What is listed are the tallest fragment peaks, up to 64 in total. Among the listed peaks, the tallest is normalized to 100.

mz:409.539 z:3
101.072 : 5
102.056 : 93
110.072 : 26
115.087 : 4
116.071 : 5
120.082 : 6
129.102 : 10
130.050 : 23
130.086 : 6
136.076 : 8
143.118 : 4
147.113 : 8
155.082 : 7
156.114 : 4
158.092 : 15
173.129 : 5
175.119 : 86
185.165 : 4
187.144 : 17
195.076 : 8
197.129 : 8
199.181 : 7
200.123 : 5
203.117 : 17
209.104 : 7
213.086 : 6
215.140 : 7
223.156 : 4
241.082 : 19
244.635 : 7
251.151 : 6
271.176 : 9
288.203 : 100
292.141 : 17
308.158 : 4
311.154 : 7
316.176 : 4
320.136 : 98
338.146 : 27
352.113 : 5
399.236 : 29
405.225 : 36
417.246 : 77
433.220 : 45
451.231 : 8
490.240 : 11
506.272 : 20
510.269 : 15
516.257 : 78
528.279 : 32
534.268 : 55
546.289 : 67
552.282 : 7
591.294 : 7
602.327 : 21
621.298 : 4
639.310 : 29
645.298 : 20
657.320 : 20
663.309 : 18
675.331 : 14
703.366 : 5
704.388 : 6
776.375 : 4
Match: EAHITEEELR 99%
Modifications: none
Bond coverage: 7 of 9
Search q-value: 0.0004
Protein: Heat shock protein, putative (Tb10.389.0880, Q388X2)
Position in protein: 705-714
Taxon: Trypanosoma brucei
Interpreted peaks:
- 102.056: a1
- 110.072: immonium H
- 158.092: y1-NH3
- 175.119: y1
- 187.144: internal IT-CO
- 197.129: internal IT-H2O
- 200.123: y3-H2O++
- 209.104: internal AH
- 215.140: internal IT
- 223.156: internal HI-CO
- 251.151: internal HI
- 271.176: y2-NH3
- 288.203: y2
- 320.136: b3-H2O
- 338.146: b3
- 399.236: y3-H2O
- 417.246: y3
- 433.220: b4-H2O
- 451.231: b4
- 528.279: y4-H2O
- 534.268: b5-H2O
- 546.289: y4
- 552.282: b5
- 657.320: y5-H2O
- 663.309: b6-H2O
- 675.331: y5
- 776.375: y6

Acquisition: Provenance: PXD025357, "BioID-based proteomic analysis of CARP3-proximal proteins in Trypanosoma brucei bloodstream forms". Sample species: Trypanosoma brucei. Recorded for this sample: material: cells; time: bloodstream form. Peptides were generated by digestion with trypsin. Analysis was carried out on Q Exactive. Where isotope peaks gave a fragment's charge, it was converted to its singly charged m/z.